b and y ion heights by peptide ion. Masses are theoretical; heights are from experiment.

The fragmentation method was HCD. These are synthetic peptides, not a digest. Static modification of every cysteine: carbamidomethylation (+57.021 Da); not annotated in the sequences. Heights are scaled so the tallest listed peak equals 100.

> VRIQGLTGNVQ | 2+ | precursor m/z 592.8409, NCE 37
147.076  62 <y1> / 246.145  17 <y2> / 256.177  6 <b2> / 369.261  4 <b3> /
384.740  6 <b7++> / 413.251  2 <b8++> / 497.319  13 <b4> / 519.806  7 <b10++> /
554.341  15 <b5> / 667.425  29 <b6> / 768.473  13 <b7> / 825.494  23 <b8> /
939.537  100 <b9> / 1038.605  12 <b10>

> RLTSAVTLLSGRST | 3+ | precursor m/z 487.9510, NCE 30
120.066  9 <y1> / 310.672  4 <y6++> / 314.692  2 <b6++> / 365.216  16 <b7++> /
420.220  30 <y4> / 421.758  1 <b8++> / 458.272  3 <b4> / 507.252  100 <y5> /
521.816  2 <b10++> / 529.309  34 <b5> / 620.336  68 <y6> / 628.378  33 <b6> /
729.425  39 <b7> / 733.420  16 <y7> / 834.468  10 <y8> / 842.509  28 <b8>

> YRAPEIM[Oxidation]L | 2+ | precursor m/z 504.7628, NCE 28
132.102  22 <y1> / 279.137  73 <y2> / 309.156  8 <b5++> / 320.172  10 <b2> /
365.698  23 <b6++> / 391.209  9 <b3> / 392.221  10 <y3> / 439.215  50 <b7++> /
488.262  1 <b4> / 617.304  79 <b5> / 618.317  21 <y5> / 689.354  2 <y6> /
730.388  100 <b6> / 877.424  26 <b7>

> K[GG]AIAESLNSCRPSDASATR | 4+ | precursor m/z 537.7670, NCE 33
175.119  4 <y1> / 276.167  2 <y2> / 314.182  6 <b2> / 347.204  4 <y3> /
357.693  1 <b6++> / 403.188  2 <y11+++> / 427.266  12 <b3> / 434.236  7 <y4> /
471.256  1 <b8++> / 480.746  3 <y9++> / 481.245  3 <b12+++> / 498.303  8 <b4> /
505.273  14 <y5> / 560.762  14 <y10++> / 601.288  3 <b16+++> / 604.278  42 <y11++> /
620.300  2 <y6> / 627.346  10 <b5> / 661.299  100 <y12++> / 707.332  1 <y7> /
714.378  26 <b6> / 717.841  8 <y13++> / 761.357  6 <y14++> / 804.385  8 <y8> /
825.879  2 <y15++> / 827.462  5 <b7> / 861.397  2 <y16++>

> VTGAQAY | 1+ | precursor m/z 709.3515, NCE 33
182.081  93 <y1> / 201.123  60 <b2> / 253.118  12 <y2> / 258.145  64 <b3> /
329.182  100 <b4> / 381.177  46 <y3> / 452.214  10 <y4> / 457.241  90 <b5> /
509.235  10 <y5> / 528.278  46 <b6> / 610.283  10 <y6>

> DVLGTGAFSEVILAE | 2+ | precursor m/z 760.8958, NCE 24
148.060  36 <y1> / 215.103  27 <b2> / 219.098  100 <y2> / 328.187  19 <b3> /
332.182  42 <y3> / 385.208  7 <b4> / 445.266  14 <y4> / 486.256  13 <b5> /
543.277  2 <b6> / 544.334  4 <y5> / 614.314  9 <b7> / 673.377  2 <y6> /
760.409  30 <y7> / 761.383  33 <b8> / 848.415  3 <b9> / 907.477  2 <y8> /
977.457  8 <b10> / 1035.536  1 <y10> / 1076.526  28 <b11> / 1189.610  36 <b12> /
1193.605  3 <y12> / 1302.694  9 <b13> / 1373.731  1 <b14>

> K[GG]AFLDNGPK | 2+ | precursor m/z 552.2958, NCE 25
147.113  3 <y1> / 244.166  4 <y2> / 301.187  4 <y3> / 314.182  36 <b2> /
415.230  18 <y4> / 461.251  20 <b3> / 530.257  16 <y5> / 574.335  10 <b4> /
643.341  27 <y6> / 689.362  13 <b5> / 790.409  100 <y7> / 803.405  4 <b6> /
860.426  4 <b7> / 861.446  27 <y8>

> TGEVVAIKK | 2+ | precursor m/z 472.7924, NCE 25
147.113  24 <y1> / 159.076  63 <b2> / 275.208  29 <y2> / 288.119  92 <b3> /
329.237  3 <y6++> / 387.187  40 <b4> / 388.292  13 <y3> / 393.758  30 <y7++> /
422.269  47 <y8++> / 459.329  55 <y4> / 486.256  14 <b5> / 557.293  17 <b6> /
558.397  100 <y5> / 657.466  86 <y6> / 670.377  12 <b7> / 786.508  47 <y7> /
798.472  2 <b8> / 843.530  31 <y8>

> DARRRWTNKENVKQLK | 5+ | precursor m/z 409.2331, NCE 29
147.113  100 <y1> / 388.255  40 <y3> / 401.235  40 <y10+++> / 438.566  60 <b10+++> /
463.261  40 <y11+++> / 476.580  60 <b11+++> / 509.603  100 <b12+++> / 516.350  40 <y4> /
552.301  60 <b13+++> / 594.987  40 <b14+++>